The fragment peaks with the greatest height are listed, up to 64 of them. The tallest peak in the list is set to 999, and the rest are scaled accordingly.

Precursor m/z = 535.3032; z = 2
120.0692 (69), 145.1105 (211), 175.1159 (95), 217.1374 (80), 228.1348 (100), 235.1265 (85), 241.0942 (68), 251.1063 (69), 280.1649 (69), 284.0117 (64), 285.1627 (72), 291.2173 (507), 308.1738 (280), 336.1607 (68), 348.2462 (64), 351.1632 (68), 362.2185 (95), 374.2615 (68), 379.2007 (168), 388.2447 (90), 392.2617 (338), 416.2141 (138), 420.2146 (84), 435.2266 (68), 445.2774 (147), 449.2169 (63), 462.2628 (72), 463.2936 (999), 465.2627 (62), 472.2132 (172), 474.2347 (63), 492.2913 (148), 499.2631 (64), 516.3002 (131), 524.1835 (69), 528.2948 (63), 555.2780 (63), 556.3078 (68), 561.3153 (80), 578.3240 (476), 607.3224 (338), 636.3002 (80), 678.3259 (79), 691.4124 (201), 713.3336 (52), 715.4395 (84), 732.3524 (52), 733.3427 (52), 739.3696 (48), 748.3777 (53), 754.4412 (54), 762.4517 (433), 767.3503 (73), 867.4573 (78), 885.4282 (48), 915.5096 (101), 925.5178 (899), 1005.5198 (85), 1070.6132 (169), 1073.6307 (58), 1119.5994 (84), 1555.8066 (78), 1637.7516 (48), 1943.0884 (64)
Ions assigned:
mz,ion
291.2173,y1
392.2617,y2
463.2936,y3
578.3240,y4
691.4124,y5
762.4517,y6
308.1738,b1
492.2913,b3
607.3224,b4
145.1105,whole tag
Sequence: [iTRAQ4plex]-YAIDATK[iTRAQ4plex] (0.99)
Chemical formula: C43[13C]6H80N10[15N]2O14; Calculated monoisotopic mass: 1068.6059 Da; Explained intensity: 43%; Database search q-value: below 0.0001; Neutral mass: 1068.592 Da; Order not shown by the fragments: none

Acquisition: This sample is of Acidithiobacillus ferrooxidans ATCC 53993 origin. The study asks how the biomining acidophile Acidithiobacillus ferrooxidans ATCC 53993 copes with high cadmium concentrations. Cells grown without cadmium, cells adapted to 100 mM CdSO4 and cells given a 60 min shock in 75 mM CdSO4 were compared by iTRAQ 4-plex quantitative proteomics. The three labelled samples were pooled into one mix, which was injected three times as technical replicates. Conditions of this sample: strain: ATCC 53993; material: cells; itraq mix: control (114), adapted to 100 mM CdSO4 (115), 60 min shock in 75 mM CdSO4 (116). Proteins were proteolysed with trypsin. Source instrument: TripleTOF 5600.